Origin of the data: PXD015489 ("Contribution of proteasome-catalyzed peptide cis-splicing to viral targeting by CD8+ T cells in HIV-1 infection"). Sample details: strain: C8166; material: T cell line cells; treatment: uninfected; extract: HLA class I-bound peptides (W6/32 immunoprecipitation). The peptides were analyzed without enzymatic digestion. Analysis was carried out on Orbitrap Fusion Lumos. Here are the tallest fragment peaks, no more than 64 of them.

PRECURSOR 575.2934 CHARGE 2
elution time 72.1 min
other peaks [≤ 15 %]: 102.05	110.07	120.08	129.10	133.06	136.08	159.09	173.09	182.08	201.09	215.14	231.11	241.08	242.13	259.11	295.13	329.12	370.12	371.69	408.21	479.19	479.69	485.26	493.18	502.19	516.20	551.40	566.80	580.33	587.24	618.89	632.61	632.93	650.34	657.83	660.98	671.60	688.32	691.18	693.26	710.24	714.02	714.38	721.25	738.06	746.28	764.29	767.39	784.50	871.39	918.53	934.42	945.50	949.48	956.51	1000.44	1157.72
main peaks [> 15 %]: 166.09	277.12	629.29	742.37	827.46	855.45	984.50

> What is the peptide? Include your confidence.
REDDLIIEF
Confidence: 99%

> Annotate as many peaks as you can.
742.37: b6
855.45: b7
984.50: b8
277.12: y2-H2O
629.29: b5
166.09: y1
827.46: a7
714.38: a6
120.08: immonium F
516.20: b4
295.13: y2
956.51: a8
102.05: immonium E
371.69: b6++
408.21: y3

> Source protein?
E3 ubiquitin-protein ligase HUWE1 (HUWE1, Q7Z6Z7), residues 2487 to 2495.

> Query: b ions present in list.
b4, b5, b6, b7 and b8.

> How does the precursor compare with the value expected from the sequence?
That is an error of +0.8 ppm, since the calculated m/z is 575.2930.

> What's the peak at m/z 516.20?
m/z 516.20 is b4: the first 4 residues (REDD), charge 1+.